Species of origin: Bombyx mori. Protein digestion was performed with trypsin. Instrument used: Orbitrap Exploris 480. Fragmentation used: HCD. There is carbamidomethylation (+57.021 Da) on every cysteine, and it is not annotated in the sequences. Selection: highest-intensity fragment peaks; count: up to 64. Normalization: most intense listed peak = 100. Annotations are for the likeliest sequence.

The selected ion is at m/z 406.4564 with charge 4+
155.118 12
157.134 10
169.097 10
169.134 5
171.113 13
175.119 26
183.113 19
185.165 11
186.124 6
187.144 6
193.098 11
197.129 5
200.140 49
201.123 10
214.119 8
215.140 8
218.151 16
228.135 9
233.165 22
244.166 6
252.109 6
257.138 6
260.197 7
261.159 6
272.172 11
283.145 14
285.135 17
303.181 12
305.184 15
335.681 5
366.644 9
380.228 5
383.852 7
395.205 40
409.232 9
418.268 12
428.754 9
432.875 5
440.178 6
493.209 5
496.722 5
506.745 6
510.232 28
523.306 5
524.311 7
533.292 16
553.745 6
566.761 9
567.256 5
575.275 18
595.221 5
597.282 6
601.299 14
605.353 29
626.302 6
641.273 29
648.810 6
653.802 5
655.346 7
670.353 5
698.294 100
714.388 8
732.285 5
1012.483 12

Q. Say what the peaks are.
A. y2 +AK at 218.151, y3 +S at 305.184, y4 +L at 418.268, y5 +D at 533.292, y6 +H at 670.353, y6(2+) at 335.681, y9 +NNN at 1012.483, y9(2+) at 506.745, y10(2+) +H at 575.275, y10(3+) at 383.852, y11(2+) +F at 648.810, y11(3+) at 432.875, b2 +VN at 214.119, y2-H2O at 200.140, y2-NH3 at 201.123, y10-NH3(2+) at 566.761, a2 at 186.124

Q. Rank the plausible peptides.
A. VNLFHNNNHDLSAK
Match confidence: 99%